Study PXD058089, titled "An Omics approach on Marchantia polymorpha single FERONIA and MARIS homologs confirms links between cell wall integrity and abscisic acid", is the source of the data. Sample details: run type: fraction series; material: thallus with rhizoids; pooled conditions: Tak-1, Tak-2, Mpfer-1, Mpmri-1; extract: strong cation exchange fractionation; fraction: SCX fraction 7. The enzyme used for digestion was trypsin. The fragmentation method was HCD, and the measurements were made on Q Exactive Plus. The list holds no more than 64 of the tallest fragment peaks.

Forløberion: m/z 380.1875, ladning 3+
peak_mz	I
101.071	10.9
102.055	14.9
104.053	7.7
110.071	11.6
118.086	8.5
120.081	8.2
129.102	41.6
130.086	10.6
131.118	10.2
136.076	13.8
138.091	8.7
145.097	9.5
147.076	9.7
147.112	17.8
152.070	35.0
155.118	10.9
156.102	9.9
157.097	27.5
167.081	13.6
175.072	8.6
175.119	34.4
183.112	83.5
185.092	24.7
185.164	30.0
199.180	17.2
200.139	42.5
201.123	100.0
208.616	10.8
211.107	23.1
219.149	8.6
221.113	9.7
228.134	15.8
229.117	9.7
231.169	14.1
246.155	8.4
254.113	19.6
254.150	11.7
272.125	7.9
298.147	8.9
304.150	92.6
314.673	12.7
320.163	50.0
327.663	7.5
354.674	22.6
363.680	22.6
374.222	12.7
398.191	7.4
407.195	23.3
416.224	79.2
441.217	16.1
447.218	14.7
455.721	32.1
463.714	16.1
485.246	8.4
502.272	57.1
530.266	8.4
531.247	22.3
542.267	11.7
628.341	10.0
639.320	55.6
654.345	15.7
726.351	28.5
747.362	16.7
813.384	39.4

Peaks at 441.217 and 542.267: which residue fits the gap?
A difference of 101.050 is observed; it matches threonine (T), residue mass 101.048.

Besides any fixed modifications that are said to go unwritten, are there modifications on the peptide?
No modification to report.

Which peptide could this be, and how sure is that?
1) EVPSSPTHER [very high, 99%]

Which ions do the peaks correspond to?
y1 (175.119) | y3 (441.217) | y3 2+ (221.113) | y4 (542.267) | y5 (639.320) | y5 2+ (320.163) | y6 (726.351) | y6 2+ (363.680) | y7 (813.384) | y7 2+ (407.195) | y8 2+ (455.721) | y8 3+ (304.150) | b2 (229.117) | y6-H2O 2+ (354.674) | y7-H2O 2+ (398.191) | b2-H2O (211.107) | a1 (102.055) | a2 (201.123) | int. PSS-H2O (254.113) | int. PSS (272.125) | imm H (110.071)